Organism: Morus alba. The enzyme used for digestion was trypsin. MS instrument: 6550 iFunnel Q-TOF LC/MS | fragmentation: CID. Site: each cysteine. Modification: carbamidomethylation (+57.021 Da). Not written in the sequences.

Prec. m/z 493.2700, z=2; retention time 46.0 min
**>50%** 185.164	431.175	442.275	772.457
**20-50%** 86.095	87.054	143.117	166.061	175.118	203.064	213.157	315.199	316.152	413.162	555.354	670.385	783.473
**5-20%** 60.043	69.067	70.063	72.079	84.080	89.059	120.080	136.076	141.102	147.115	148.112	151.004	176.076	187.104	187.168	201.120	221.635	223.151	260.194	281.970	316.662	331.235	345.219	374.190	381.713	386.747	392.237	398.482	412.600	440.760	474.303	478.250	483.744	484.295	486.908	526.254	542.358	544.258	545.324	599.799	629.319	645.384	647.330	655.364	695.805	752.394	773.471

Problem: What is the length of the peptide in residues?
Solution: The peptide is 9 residues long.

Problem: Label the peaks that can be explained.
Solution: a1 at 60.043; imm. P at 70.063; imm. V at 72.079; imm. L/I at 86.095; y1 at 175.118; b2 at 203.064; b3 at 316.152; y3 at 345.219; y7++ at 392.237; b4-H2O at 413.162; b4 at 431.175; y4 at 442.275; b5-H2O at 526.254; b5 at 544.258; y5 at 555.354; y6 at 670.385; y7 at 783.473

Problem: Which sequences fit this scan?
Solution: {"SDLDIPAVR": 0.99}

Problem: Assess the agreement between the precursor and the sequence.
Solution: The theoretical m/z is 493.2693, which gives an error of +1.5 ppm.

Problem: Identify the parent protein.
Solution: Nas2 N-terminal domain-containing protein (L484_002870, W9RLF8, Morus notabilis), residues 52 to 60.